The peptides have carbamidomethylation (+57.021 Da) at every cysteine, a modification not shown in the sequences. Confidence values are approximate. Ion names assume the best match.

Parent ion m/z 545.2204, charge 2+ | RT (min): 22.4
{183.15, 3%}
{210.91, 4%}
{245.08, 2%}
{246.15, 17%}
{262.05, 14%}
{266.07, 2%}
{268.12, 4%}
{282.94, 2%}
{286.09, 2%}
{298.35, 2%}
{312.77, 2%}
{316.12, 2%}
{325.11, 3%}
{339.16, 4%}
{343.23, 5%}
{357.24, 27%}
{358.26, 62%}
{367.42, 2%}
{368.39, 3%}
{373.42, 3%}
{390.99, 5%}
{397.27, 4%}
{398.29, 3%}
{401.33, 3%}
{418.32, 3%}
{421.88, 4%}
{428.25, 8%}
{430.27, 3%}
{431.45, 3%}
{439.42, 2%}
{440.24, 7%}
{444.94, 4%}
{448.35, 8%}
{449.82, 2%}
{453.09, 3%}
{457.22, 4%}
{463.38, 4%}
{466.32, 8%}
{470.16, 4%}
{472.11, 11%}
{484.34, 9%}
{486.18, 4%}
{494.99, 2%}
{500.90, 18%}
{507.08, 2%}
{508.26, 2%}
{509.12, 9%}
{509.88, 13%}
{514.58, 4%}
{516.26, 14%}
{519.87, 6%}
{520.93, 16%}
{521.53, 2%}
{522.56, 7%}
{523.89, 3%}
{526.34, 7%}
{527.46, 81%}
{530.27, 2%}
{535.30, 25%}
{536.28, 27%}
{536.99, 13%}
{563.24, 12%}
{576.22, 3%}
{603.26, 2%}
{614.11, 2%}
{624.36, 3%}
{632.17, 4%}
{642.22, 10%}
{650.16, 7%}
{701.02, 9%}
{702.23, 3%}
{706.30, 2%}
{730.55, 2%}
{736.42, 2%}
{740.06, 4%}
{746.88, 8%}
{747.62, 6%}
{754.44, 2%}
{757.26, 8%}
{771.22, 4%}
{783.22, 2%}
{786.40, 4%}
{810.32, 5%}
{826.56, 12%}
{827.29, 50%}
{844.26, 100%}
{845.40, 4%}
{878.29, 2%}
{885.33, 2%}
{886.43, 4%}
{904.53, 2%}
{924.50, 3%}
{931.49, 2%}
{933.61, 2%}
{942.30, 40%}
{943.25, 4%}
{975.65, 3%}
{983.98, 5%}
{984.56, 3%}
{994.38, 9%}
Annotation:
* 262.05 = y_2
* 563.24 = y_5
* 650.16 = y_6
* 844.26 = y_8
* 246.15 = b_3
* 343.23 = b_4
* 440.24 = b_5
* 527.46 = b_6
* 642.22 = b_7
* 757.26 = b_8
* 942.30 = b_10
* 245.08 = y_2-NH3
* 632.17 = y_6-H2O
* 827.29 = y_8-NH3
* 325.11 = b_4-H2O
* 509.12 = b_6-H2O
* 810.32 = b_9-H2O
* 536.28 = prec-H2O++
* 536.99 = prec-NH3++
* 845.40 = y_8 13C
* 943.25 = b_10 13C
Best hit: SASPPSDDANE
Probability: 99%
Chemical formula: C42H64N12O22 | Bonds covered: 8 of 10 | Source protein: TIL domain-containing protein (NPIL_282441, A0A8X6N0H9) | Location: 372-382 | Protein's organism: Nephila pilipes

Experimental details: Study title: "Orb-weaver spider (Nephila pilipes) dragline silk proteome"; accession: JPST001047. The origin of the sample is Nephila pilipes. Recorded for this sample: material: dragline silk. Digestion was done with trypsin. Instrument | LTQ Orbitrap. Fragment tolerance: 0.5 m/z.